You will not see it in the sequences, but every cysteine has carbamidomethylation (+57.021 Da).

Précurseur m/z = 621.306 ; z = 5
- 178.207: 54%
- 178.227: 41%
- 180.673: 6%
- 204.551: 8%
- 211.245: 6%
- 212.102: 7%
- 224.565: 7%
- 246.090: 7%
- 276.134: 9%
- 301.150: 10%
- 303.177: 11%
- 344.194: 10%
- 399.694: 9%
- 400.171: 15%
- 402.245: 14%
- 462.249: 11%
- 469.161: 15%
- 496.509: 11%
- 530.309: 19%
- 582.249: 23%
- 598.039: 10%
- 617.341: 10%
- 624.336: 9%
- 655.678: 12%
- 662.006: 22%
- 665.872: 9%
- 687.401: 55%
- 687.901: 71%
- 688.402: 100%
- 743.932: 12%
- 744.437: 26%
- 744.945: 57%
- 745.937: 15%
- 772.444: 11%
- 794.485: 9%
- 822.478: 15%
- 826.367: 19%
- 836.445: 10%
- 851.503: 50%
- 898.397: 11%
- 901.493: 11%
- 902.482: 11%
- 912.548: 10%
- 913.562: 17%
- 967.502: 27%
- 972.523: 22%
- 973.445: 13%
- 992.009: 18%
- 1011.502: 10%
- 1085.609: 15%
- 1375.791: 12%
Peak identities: 303.177 y2+ +QR | 402.245 y3+ +V | 530.309 y4+ +Q | 772.444 y5+ +K(+114.04) | 901.493 y6+ +E | 972.523 y7+ +A | 1085.609 y8+ +L | 992.009 y16++ | 469.161 b4+ | 582.249 b5+ +I | 826.367 b7+ +PF | 973.445 b8+ +F | 665.872 y10-NH3++
Shortlist:
  NCGHIPFFFPTQGHDYVLAEK(+114.04)QVQR | near certain, 99%
PTMs: a diglycine remnant of ubiquitin on K21; Formula: C140H204N40O39S; Calculated monoisotopic mass: 3101.4930 Da; Matched intensity: 20%; Protein match: Activating signal cointegrator 1 complex subunit 3 (ASCC3, Q8N3C0); Residues: 741-765; Protein's organism: Homo sapiens

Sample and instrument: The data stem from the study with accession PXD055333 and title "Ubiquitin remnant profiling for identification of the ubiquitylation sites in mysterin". Origin (species): Homo sapiens. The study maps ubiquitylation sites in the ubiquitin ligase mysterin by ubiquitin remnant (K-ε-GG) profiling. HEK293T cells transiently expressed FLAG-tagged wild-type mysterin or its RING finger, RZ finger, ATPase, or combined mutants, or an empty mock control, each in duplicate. Conditions of this sample: strain: HEK293T; material: cells; extract: K-ε-GG ubiquitin remnant peptide enrichment. The digest was prepared with trypsin. Instrument = Orbitrap Fusion Lumos; fragmentation = HCD.